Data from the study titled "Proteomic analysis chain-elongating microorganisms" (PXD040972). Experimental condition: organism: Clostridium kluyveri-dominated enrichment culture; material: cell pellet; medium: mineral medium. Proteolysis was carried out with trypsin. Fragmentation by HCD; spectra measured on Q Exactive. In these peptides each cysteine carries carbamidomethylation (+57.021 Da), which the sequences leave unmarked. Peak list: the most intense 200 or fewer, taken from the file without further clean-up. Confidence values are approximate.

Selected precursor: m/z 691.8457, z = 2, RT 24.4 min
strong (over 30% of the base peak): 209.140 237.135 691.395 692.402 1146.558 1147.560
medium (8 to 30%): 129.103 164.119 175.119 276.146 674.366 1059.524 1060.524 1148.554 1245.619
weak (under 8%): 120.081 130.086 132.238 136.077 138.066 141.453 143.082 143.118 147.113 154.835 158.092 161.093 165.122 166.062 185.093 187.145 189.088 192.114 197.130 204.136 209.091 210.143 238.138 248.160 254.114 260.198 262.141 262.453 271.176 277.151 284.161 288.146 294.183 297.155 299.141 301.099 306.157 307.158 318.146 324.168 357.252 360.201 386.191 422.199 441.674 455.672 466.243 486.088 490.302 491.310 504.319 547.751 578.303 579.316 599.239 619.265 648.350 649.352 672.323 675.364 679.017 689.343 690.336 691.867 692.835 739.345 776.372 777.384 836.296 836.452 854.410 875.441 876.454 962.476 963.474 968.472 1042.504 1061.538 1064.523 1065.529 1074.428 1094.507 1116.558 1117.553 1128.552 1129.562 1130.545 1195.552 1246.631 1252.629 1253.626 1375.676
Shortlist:
1. HVSPSVSPMTAGGR - confident, 99%
Mods: none | Precursor mass error: -0.3 ppm | Bond coverage: 9 of 13 | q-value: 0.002 | Observed mass: 1381.677 Da
Marked peaks:
* 209.140 = a2
* 1146.558 = y12
* 237.135 = b2
* 1147.560 = y12 13C
* 1059.524 = y11
* 1060.524 = y11 13C
* 175.119 = y1
* 1148.554 = y12 13C2
* 1245.619 = y13
* 324.168 = b3
* 776.372 = y8
* 689.343 = y7
* 238.138 = b2 13C
* 210.143 = a2 13C
* 1246.631 = y13 13C
* 1128.552 = y12-H2O
* 962.476 = y10
* 1129.562 = y12-H2O 13C
* 306.157 = b3-H2O
* 158.092 = y1-NH3
* 875.441 = y9
* 963.474 = y10 13C
* 185.093 = int(SP)
* 1042.504 = y11-NH3
* 360.201 = y4
* 284.161 = int(VSP)
* 307.158 = b3-H2O 13C